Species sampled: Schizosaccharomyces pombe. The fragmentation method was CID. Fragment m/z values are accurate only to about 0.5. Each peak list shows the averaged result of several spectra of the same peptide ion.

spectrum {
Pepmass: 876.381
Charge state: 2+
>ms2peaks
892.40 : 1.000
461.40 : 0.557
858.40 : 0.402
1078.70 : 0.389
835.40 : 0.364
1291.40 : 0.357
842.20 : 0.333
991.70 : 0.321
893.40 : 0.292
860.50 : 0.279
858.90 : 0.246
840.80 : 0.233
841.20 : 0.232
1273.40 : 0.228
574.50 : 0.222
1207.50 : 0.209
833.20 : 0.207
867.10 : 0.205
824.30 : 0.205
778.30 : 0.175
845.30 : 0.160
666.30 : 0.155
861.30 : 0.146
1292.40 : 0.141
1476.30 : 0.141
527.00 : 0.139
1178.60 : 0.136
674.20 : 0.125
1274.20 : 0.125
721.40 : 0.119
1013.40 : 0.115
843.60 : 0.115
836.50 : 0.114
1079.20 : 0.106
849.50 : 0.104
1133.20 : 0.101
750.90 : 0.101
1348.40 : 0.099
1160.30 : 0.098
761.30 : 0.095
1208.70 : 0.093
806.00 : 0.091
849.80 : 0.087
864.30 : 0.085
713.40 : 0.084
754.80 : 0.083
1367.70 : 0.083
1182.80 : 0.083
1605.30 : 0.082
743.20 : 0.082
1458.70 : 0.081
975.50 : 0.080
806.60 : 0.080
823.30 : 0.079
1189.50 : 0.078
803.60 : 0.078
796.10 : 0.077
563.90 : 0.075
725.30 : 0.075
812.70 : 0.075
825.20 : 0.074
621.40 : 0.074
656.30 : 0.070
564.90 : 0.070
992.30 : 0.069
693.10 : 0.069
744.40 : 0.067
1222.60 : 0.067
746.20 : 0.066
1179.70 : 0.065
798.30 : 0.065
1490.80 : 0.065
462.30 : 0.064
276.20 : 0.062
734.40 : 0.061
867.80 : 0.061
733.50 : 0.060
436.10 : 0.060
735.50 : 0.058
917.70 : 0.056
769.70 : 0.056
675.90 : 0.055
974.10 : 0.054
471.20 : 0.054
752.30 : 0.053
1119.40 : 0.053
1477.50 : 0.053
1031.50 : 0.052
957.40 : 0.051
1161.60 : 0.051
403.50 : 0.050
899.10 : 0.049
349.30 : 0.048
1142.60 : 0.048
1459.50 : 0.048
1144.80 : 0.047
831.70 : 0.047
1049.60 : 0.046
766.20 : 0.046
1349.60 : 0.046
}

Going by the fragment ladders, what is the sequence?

The precursor ion (m/z 876.381, charge 2+) has a neutral mass of 1750.747 Da.

From the C-terminus, the y series, with water plus one proton (19.018) as its origin:
y2 276.20: +257.18 = a gap that could be A + W, or E + K/Q, or R + T
y4 461.40: +185.20 = a gap that could be A + N, or G + K/Q
y5 574.50: +113.10 = L/I
y6 721.40: +146.90 = F
y7 778.30: +56.90 = G
y8 835.40: +57.10 = G
y9 892.40: +57.00 = G
y10 991.70: +99.30 = V
y11 1078.70: +87.00 = S
y12 1207.50: +128.80 = E
y? 1367.70: +160.20 = a gap that could be C + G
From the last y ion to the whole peptide (MH+): 384.05 = residues left unassigned

b fragments, read from the N-terminus, starting with one proton (1.007):
b? 674.20: +673.19 = residues left unassigned
b? 761.30: +87.10 = S
b? 860.50: +99.20 = V
b? 1031.50: +171.00 = a gap that could be G + N
b? 1178.60: +147.10 = F
b? 1291.40: +112.80 = L/I
b? 1348.40: +57.00 = G
MH+ minus water minus the last b ion: 385.34 = residues left unassigned

Between the cleavages of b 1348.40 and y 276.20, by the precursor mass: 128.16 = K/Q

So far the sequence reads [gap 384.05][gap 160.20]ESVGGGFLG(K/Q)[gap 257.18], with masses in place of the unread parts. Each L may be isoleucine.

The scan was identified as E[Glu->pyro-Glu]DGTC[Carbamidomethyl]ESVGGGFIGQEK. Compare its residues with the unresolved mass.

- E[Glu->pyro-Glu]DGT: calculated 384.128, observed 384.05
- C[Carbamidomethyl]: calculated 160.031, observed 160.20
- EK: calculated 257.138, observed 257.18
Its calculated mass is 1750.747 Da, and the precursor gives 1750.747.

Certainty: 99%
Assignments: 276.20 y2 | 461.40 y4 | 462.30 y4 isotope | 527.00 b5-H2O | 574.50 y5 | 656.30 b6-H2O | 674.20 b6 | 721.40 y6 | 743.20 b7-H2O | 761.30 b7 | 778.30 y7 | 835.40 y8 | 836.50 y8 isotope | 842.20 b8-H2O | 860.50 b8 | 892.40 y9 | 893.40 y9 isotope | 991.70 y10 | 1013.40 b11-H2O | 1031.50 b11 | 1078.70 y11 | 1160.30 b12-H2O | 1178.60 b12 | 1179.70 b12 isotope | 1189.50 y12-H2O | 1207.50 y12 | 1208.70 y12 isotope | 1273.40 b13-H2O | 1291.40 b13 | 1292.40 b13 isotope | 1348.40 b14 | 1367.70 y13 | 1458.70 b15-H2O